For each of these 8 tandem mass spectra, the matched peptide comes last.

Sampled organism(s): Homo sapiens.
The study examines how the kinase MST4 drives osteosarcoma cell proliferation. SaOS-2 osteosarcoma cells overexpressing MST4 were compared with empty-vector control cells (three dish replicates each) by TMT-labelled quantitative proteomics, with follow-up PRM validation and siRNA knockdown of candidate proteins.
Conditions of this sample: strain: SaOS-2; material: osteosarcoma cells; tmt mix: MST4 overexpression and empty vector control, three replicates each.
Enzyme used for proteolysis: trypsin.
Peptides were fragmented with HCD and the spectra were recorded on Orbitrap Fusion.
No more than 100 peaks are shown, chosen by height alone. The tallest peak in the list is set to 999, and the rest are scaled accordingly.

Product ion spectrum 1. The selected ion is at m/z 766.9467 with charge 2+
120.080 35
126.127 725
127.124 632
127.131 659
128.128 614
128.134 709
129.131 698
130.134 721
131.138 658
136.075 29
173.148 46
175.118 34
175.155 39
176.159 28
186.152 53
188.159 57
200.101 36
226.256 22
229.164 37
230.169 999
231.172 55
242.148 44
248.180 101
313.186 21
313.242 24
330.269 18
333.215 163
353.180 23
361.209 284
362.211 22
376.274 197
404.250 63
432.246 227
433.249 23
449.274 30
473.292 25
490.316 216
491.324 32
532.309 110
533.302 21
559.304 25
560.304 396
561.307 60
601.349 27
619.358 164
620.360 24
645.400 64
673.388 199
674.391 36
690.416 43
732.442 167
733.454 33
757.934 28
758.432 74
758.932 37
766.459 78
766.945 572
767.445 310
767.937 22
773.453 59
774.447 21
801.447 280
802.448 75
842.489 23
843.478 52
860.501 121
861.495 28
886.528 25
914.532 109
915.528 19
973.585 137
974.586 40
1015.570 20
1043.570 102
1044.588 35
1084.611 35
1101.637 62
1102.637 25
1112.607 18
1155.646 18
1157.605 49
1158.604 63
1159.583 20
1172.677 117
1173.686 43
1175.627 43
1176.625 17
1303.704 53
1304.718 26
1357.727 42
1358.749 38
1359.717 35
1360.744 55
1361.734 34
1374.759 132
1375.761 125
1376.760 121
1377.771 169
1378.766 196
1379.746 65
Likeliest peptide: (+229.16)-MAQLQLENK(+229.16) - near certain, 99%
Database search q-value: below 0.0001; Protein match: Girdin (CCDC88A, Q3V6T2); Species: Homo sapiens; Observed mass: 1531.879 Da
Peak assignments: {"126.127": "reporter", "127.124": "reporter", "127.131": "reporter", "128.128": "reporter", "128.134": "reporter", "129.131": "reporter", "130.134": "reporter", "131.138": "reporter", "200.101": "int AQ", "230.169": "cleaved tag", "231.172": "cleaved tag 13C", "242.148": "int QL", "313.186": "int AQL", "333.215": "a1", "361.209": "b1", "362.211": "b1 13C", "376.274": "y1", "404.250": "a2", "432.246": "b2", "433.249": "b2 13C", "473.292": "y2-NH3", "490.316": "y2", "491.324": "y2 13C", "532.309": "a3", "560.304": "b3", "561.307": "b3 13C", "601.349": "y3-H2O", "619.358": "y3", "620.360": "y3 13C", "673.388": "b4", "674.391": "b4 13C", "732.442": "y4", "757.934": "precursor-H2O(2+)", "758.432": "precursor-NH3(2+)", "758.932": "precursor-NH3(2+) 13C", "766.945": "precursor(2+)", "767.445": "precursor(2+) 13C", "773.453": "a5", "801.447": "b5", "802.448": "b5 13C", "842.489": "y5-H2O", "843.478": "y5-NH3", "860.501": "y5", "914.532": "b6", "915.528": "b6 13C", "973.585": "y6", "974.586": "y6 13C", "1015.570": "a7", "1043.570": "b7", "1084.611": "y7-NH3", "1101.637": "y7", "1102.637": "y7 13C", "1155.646": "y8-NH3", "1157.605": "b8", "1158.604": "b8 13C", "1172.677": "y8", "1173.686": "y8 13C"}

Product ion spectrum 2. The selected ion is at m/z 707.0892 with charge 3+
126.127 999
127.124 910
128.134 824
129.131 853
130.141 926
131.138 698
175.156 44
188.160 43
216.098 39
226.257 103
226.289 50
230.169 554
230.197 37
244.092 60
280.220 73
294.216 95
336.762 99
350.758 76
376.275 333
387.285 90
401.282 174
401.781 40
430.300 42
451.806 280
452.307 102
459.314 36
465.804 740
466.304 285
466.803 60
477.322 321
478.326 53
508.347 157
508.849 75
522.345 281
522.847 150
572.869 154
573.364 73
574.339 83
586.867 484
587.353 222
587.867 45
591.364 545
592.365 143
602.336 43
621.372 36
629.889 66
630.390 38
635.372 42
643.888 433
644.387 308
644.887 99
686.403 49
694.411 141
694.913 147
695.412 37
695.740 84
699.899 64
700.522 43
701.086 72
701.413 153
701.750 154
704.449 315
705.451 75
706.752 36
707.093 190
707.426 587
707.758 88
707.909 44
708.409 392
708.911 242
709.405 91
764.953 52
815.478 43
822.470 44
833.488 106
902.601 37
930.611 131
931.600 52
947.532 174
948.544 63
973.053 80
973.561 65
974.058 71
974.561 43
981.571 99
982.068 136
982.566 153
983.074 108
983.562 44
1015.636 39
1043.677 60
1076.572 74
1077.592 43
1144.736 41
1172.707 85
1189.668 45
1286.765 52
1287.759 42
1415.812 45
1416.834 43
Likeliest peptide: (+229.16)-K(+229.16)LTELENELNTK(+229.16) - near certain, 99%
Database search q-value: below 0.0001; Protein match: Afadin (AFDN, P55196); Species: Homo sapiens; Observed mass: 2118.246 Da
Peak assignments: {"126.127": "reporter", "127.124": "reporter", "128.134": "reporter", "129.131": "reporter", "130.141": "reporter", "131.138": "reporter", "216.098": "int NT", "230.169": "cleaved tag", "244.092": "int EN", "294.216": "b1(2+)", "350.758": "b2(2+)", "376.275": "y1", "401.282": "b3(2+)", "401.781": "b3(2+) 13C", "459.314": "y2-H2O", "465.804": "b4(2+)", "466.304": "b4(2+) 13C", "466.803": "b4(2+) 13C2", "477.322": "y2", "478.326": "y2 13C", "522.345": "b5(2+)", "522.847": "b5(2+) 13C", "574.339": "y3-NH3", "586.867": "b6(2+)", "591.364": "y3", "592.365": "y3 13C", "635.372": "b7-NH3(2+)", "643.888": "b7(2+)", "644.387": "b7(2+) 13C", "644.887": "b7(2+) 13C2", "699.899": "b8-NH3(2+)", "701.086": "precursor-H2O(3+)", "701.413": "precursor-NH3(3+)", "701.750": "precursor-NH3(3+) 13C", "704.449": "y4", "705.451": "y4 13C", "707.093": "precursor(3+)", "764.953": "b9(2+)", "815.478": "y5-H2O", "833.488": "y5", "902.601": "a4", "930.611": "b4", "947.532": "y6", "1043.677": "b5", "1076.572": "y7", "1189.668": "y8", "1286.765": "b7", "1287.759": "b7 13C", "1415.812": "b8"}

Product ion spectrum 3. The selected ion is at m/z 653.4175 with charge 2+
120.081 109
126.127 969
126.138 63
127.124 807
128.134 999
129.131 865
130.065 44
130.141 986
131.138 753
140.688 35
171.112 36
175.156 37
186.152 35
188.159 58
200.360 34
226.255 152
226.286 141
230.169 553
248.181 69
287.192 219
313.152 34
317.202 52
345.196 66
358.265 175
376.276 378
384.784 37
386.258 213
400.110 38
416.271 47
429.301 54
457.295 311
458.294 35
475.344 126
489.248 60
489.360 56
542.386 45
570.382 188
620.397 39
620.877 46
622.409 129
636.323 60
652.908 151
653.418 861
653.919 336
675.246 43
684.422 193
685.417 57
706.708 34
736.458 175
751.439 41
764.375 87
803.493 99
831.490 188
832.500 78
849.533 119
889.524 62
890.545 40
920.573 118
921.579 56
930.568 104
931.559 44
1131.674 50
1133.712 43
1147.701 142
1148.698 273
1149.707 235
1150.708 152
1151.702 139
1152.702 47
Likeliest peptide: (+229.16)-GVAINFVK(+229.16) - near certain, 99%
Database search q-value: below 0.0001; Protein match: Eukaryotic initiation factor 4A-III (EIF4A3, P38919); Species: Homo sapiens; Observed mass: 1304.820 Da
Peak assignments: {"120.081": "imm F", "126.127": "reporter", "127.124": "reporter", "128.134": "reporter", "129.131": "reporter", "130.141": "reporter", "131.138": "reporter", "171.112": "int VA", "230.169": "cleaved tag", "287.192": "b1", "358.265": "a2", "376.276": "y1", "386.258": "b2", "429.301": "a3", "457.295": "b3", "458.294": "b3 13C", "475.344": "y2", "542.386": "a4", "570.382": "b4", "622.409": "y3", "653.418": "precursor(2+)", "653.919": "precursor(2+) 13C", "684.422": "b5", "736.458": "y4", "803.493": "a6", "831.490": "b6", "832.500": "b6 13C", "849.533": "y5", "920.573": "y6", "921.579": "y6 13C", "930.568": "b7"}

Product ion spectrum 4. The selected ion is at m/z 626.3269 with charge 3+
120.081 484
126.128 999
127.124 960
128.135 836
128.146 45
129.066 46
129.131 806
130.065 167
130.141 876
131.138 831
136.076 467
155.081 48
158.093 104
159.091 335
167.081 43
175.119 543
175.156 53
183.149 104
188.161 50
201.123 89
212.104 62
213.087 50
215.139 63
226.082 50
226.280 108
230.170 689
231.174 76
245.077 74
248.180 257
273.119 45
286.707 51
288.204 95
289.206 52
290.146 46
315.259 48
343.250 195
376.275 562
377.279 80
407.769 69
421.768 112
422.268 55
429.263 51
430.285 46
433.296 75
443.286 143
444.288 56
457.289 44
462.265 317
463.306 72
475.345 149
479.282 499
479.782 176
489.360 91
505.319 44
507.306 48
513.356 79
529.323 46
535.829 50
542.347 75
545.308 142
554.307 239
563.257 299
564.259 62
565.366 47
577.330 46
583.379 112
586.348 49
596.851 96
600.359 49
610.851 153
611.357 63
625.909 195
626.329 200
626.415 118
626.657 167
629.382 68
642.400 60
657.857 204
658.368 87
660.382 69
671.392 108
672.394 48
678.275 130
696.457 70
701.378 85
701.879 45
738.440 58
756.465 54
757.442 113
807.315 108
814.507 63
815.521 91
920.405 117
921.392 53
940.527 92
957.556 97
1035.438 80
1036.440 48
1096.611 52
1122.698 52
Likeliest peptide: (+229.16)-RLTLEDLEDSWDR - near certain, 99%
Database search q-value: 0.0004; Protein match: Pre-mRNA-processing-splicing factor 8 (PRPF8, Q6P2Q9); Species: Homo sapiens; Observed mass: 1875.959 Da
Peak assignments: {"126.128": "reporter", "127.124": "reporter", "128.135": "reporter", "129.131": "reporter", "130.141": "reporter", "131.138": "reporter", "158.093": "y1-NH3", "159.091": "imm W", "175.119": "y1", "230.170": "cleaved tag", "231.174": "cleaved tag 13C", "273.119": "y2-NH3", "290.146": "y2", "421.768": "b5(2+)", "422.268": "b5(2+) 13C", "479.282": "b6(2+)", "479.782": "b6(2+) 13C", "535.829": "b7(2+)", "563.257": "y4", "564.259": "y4 13C", "583.379": "b3-NH3", "626.329": "precursor(3+)", "657.857": "b9(2+)", "678.275": "y5", "696.457": "b4-NH3", "701.378": "b10(2+)", "701.879": "b10(2+) 13C", "920.405": "y7", "940.527": "b6-NH3", "957.556": "b6", "1035.438": "y8", "1036.440": "y8 13C"}

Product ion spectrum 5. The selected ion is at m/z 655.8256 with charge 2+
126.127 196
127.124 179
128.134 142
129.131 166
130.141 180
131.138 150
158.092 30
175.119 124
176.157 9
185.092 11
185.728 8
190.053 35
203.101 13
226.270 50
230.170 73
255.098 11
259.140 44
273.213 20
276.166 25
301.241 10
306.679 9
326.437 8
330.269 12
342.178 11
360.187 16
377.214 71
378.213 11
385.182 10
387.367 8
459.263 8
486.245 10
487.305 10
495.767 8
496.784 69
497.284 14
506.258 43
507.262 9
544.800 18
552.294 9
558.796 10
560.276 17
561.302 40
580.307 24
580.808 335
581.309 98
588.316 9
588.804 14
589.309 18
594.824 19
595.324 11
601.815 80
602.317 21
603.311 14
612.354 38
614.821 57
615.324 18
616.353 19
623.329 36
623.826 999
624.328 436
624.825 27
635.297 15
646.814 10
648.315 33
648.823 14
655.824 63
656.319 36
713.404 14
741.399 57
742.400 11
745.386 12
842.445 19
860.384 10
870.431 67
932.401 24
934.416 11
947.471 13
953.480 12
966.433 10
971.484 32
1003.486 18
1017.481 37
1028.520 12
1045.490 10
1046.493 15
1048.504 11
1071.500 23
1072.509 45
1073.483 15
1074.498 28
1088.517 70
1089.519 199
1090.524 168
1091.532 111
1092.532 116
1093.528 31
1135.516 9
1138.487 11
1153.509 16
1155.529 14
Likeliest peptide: (+42.01)-M(+15.99)EK(+229.16)EETTR - near certain, 99%
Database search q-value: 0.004; Protein match: Neuroblast differentiation-associated protein AHNAK (AHNAK, Q09666); Species: Homo sapiens; Observed mass: 1309.637 Da
Peak assignments: {"126.127": "reporter", "127.124": "reporter", "128.134": "reporter", "129.131": "reporter", "130.141": "reporter", "131.138": "reporter", "158.092": "y1-NH3", "175.119": "y1", "190.053": "b1", "230.170": "cleaved tag", "255.098": "b2-CH4SO", "259.140": "y2-NH3", "276.166": "y2", "360.187": "y3-NH3", "377.214": "y3", "496.784": "y6(2+)", "497.284": "y6(2+) 13C", "506.258": "y4", "507.262": "y4 13C", "552.294": "y7-H2O(2+)", "561.302": "y7(2+)", "612.354": "b3-CH4SO", "623.826": "precursor-CH4SO(2+)", "624.328": "precursor-CH4SO(2+) 13C", "624.825": "precursor-CH4SO(2+) 13C2", "635.297": "y5", "646.814": "precursor-H2O(2+)", "655.824": "precursor(2+)", "741.399": "b4-CH4SO", "742.400": "b4-CH4SO 13C", "971.484": "b6-CH4SO", "1017.481": "b6-H2O"}

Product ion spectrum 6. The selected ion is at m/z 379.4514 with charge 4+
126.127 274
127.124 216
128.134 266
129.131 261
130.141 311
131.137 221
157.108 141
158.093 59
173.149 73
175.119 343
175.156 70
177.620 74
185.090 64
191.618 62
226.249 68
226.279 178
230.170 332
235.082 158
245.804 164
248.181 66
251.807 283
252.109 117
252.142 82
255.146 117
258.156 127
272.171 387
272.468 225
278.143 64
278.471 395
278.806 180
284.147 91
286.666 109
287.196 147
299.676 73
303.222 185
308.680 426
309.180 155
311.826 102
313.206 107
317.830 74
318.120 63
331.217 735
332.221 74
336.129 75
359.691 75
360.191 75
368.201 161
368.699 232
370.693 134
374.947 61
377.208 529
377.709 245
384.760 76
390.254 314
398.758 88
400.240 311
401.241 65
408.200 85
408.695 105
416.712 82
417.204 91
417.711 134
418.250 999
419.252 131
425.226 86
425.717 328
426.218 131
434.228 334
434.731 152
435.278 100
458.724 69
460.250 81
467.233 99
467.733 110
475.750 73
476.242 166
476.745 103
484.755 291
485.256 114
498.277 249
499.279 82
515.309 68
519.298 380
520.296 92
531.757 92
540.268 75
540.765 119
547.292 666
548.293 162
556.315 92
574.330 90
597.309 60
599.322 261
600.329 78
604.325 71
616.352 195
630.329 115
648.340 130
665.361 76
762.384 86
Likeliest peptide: (+229.16)-TSETNHTSRPR - near certain, 99%
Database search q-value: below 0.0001; Protein match: RING1 and YY1-binding protein (RYBP, Q8N488); Species: Homo sapiens; Observed mass: 1513.776 Da
Peak assignments: {"126.127": "reporter", "127.124": "reporter", "128.134": "reporter", "129.131": "reporter", "130.141": "reporter", "131.137": "reporter", "157.108": "y1-H2O", "158.093": "y1-NH3", "175.119": "y1", "230.170": "cleaved tag", "251.807": "y6(3+)", "252.109": "int NH", "252.142": "y6(3+) 13C", "255.146": "y2-NH3", "258.156": "y4(2+)", "272.171": "y2", "299.676": "y5-H2O(2+)", "303.222": "a1", "308.680": "y5(2+)", "309.180": "y5(2+) 13C", "331.217": "b1", "332.221": "b1 13C", "368.201": "y6-H2O(2+)", "368.699": "y6-NH3(2+)", "374.947": "precursor-H2O(4+)", "377.208": "y6(2+)", "377.709": "y6(2+) 13C", "390.254": "a2", "400.240": "b2-H2O", "401.241": "b2-H2O 13C", "418.250": "b2", "419.252": "b2 13C", "425.226": "y7-H2O(2+)", "425.717": "y7-NH3(2+)", "426.218": "y7-NH3(2+) 13C", "434.228": "y7(2+)", "434.731": "y7(2+) 13C", "475.750": "y8-H2O(2+)", "476.242": "y8-NH3(2+)", "476.745": "y8-NH3(2+) 13C", "484.755": "y8(2+)", "485.256": "y8(2+) 13C", "498.277": "y4-NH3", "499.279": "y4-NH3 13C", "515.309": "y4", "519.298": "a3", "540.268": "y9-H2O(2+)", "540.765": "y9-NH3(2+)", "547.292": "b3", "548.293": "b3 13C", "599.322": "y5-NH3", "600.329": "y5-NH3 13C", "616.352": "y5", "630.329": "b4-H2O", "648.340": "b4", "762.384": "b5"}

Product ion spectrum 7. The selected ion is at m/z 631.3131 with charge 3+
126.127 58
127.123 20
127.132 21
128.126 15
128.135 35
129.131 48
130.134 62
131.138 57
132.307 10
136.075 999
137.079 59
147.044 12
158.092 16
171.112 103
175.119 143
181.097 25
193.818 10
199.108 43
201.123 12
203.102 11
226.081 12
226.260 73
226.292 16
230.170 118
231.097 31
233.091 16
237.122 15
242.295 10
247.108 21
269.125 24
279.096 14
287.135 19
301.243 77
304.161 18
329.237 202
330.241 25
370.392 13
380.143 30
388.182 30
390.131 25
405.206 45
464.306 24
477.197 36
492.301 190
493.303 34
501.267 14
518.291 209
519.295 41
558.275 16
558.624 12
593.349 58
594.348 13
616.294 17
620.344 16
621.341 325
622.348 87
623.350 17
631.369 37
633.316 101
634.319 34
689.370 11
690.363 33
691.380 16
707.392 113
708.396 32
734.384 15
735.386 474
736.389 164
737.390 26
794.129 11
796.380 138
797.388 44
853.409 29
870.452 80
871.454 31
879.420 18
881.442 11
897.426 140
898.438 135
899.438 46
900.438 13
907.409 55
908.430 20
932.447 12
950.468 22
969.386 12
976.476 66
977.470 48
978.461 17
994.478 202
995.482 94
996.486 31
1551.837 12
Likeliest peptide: (+229.16)-VYENYPTYDLTER - near certain, 99%
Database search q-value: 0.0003; Protein match: Protein DEK (DEK, P35659); Species: Homo sapiens; Observed mass: 1890.917 Da
Peak assignments: {"126.127": "reporter", "127.123": "reporter", "127.132": "reporter", "128.126": "reporter", "128.135": "reporter", "129.131": "reporter", "130.134": "reporter", "131.138": "reporter", "136.075": "imm Y", "137.079": "imm Y 13C", "158.092": "y1-NH3", "171.112": "int PT-CO", "175.119": "y1", "181.097": "int PT-H2O", "199.108": "int PT", "203.102": "int TE-CO", "230.170": "cleaved tag", "231.097": "int TE", "279.096": "int YD", "287.135": "y2-NH3", "301.243": "a1", "304.161": "y2", "329.237": "b1", "330.241": "b1 13C", "380.143": "int TYD", "388.182": "y3-NH3", "405.206": "y3", "464.306": "a2", "477.197": "int PTYD", "492.301": "b2", "493.303": "b2 13C", "501.267": "y4-NH3", "518.291": "y4", "519.295": "y4 13C", "593.349": "a3", "594.348": "a3 13C", "616.294": "y5-NH3", "621.341": "b3", "622.348": "b3 13C", "623.350": "b3 13C2", "633.316": "y5", "634.319": "y5 13C", "707.392": "a4", "708.396": "a4 13C", "735.386": "b4", "736.389": "b4 13C", "737.390": "b4 13C2", "796.380": "y6", "797.388": "y6 13C", "879.420": "y7-H2O", "897.426": "y7", "976.476": "y8-H2O", "994.478": "y8", "995.482": "y8 13C", "996.486": "y8 13C2"}

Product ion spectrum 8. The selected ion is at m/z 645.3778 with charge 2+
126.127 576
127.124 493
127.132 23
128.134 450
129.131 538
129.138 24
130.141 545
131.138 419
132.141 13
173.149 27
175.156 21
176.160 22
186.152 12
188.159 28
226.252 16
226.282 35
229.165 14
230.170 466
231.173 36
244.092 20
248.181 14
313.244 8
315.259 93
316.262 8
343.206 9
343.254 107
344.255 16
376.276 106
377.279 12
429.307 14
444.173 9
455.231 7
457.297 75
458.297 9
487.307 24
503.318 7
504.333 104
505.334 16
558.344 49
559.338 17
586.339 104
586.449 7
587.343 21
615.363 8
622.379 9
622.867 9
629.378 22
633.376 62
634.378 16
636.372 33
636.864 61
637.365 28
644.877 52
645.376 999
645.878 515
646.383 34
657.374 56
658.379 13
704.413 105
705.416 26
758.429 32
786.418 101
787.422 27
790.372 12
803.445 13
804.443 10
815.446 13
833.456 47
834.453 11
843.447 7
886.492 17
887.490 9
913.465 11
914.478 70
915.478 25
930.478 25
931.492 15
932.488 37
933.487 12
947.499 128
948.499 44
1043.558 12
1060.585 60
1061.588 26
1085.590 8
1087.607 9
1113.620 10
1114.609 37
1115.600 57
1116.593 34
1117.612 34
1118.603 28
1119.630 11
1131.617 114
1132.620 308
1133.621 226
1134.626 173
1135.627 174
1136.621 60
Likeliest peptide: (+229.16)-LNEAEQK(+229.16) - near certain, 99%
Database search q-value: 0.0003; Protein match: Structural maintenance of chromosomes protein 6 (SMC6, Q96SB8); Species: Homo sapiens; Observed mass: 1288.741 Da
Peak assignments: {"126.127": "reporter", "127.124": "reporter", "127.132": "reporter", "128.134": "reporter", "129.131": "reporter", "129.138": "reporter", "130.141": "reporter", "131.138": "reporter", "132.141": "reporter 13C", "230.170": "cleaved tag", "231.173": "cleaved tag 13C", "244.092": "int NE", "315.259": "a1", "316.262": "a1 13C", "343.254": "b1", "344.255": "b1 13C", "376.276": "y1", "377.279": "y1 13C", "444.173": "int NEAE", "457.297": "b2", "458.297": "b2 13C", "487.307": "y2-NH3", "504.333": "y2", "505.334": "y2 13C", "558.344": "a3", "586.339": "b3", "587.343": "b3 13C", "615.363": "y3-H2O", "629.378": "a4", "633.376": "y3", "634.378": "y3 13C", "636.372": "precursor-H2O(2+)", "636.864": "precursor-NH3(2+)", "637.365": "precursor-NH3(2+) 13C", "645.376": "precursor(2+)", "645.878": "precursor(2+) 13C", "646.383": "precursor(2+) 13C2", "657.374": "b4", "658.379": "b4 13C", "704.413": "y4", "705.416": "y4 13C", "758.429": "a5", "786.418": "b5", "787.422": "b5 13C", "815.446": "y5-H2O", "833.456": "y5", "834.453": "y5 13C", "914.478": "b6", "915.478": "b6 13C", "930.478": "y6-NH3", "947.499": "y6", "948.499": "y6 13C"}